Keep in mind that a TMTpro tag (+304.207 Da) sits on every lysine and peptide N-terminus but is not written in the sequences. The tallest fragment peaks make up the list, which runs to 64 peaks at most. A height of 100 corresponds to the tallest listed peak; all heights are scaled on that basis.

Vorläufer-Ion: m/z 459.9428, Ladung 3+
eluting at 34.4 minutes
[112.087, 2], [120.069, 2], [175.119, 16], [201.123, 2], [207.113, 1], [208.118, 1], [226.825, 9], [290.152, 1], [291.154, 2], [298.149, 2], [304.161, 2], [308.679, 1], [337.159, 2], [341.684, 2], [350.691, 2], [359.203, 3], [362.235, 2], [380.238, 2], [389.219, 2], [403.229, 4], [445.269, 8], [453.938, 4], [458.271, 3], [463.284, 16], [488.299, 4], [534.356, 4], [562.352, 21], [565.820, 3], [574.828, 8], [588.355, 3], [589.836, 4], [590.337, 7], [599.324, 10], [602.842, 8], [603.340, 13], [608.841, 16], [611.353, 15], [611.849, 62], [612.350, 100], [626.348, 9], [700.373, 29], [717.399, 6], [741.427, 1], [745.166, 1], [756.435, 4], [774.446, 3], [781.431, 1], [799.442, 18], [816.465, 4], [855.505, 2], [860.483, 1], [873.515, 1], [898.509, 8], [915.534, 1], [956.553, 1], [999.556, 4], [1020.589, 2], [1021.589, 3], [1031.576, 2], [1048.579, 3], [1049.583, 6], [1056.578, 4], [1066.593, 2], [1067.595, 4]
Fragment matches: {"y6-NH3": 700.37, "b3": 562.35, "y7-NH3": 799.44, "y1": 175.12, "b2": 463.28, "y5-NH3": 599.32, "b2-H2O": 445.27, "y8-NH3": 898.51, "y6": 717.40, "precursor-H2O^3": 453.94, "y7": 816.47, "a3": 534.36, "b7^2": 488.30, "y3": 403.23, "y9-NH3": 999.56, "y6^2": 359.20, "y8^2": 458.27, "Imm-R-NH3": 112.09, "y2": 304.16, "b1": 362.24, "y6-NH3^2": 350.69, "y5^2": 308.68, "y8": 915.53}
Proposed peptides:
1. GTVVTGRVER [99%]
Molecular formula: C52[13C]7H105N17[15N]2O18
Mass error: +0.4 ppm
Source protein: Elongation factor Tu (tuf, Q6MJ00)
Precursor neutral mass: 1376.807 Da

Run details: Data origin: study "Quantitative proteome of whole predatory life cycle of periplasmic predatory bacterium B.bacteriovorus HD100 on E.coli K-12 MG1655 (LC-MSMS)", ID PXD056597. The sample is from Bdellovibrio bacteriovorus HD100. Sample details: strain: HD100 and K-12 MG1655; material: cell pellet; genotype: wild type; medium: Ca/HEPES buffer. Peptides were generated by digestion with trypsin. MS instrument: Orbitrap Fusion Lumos.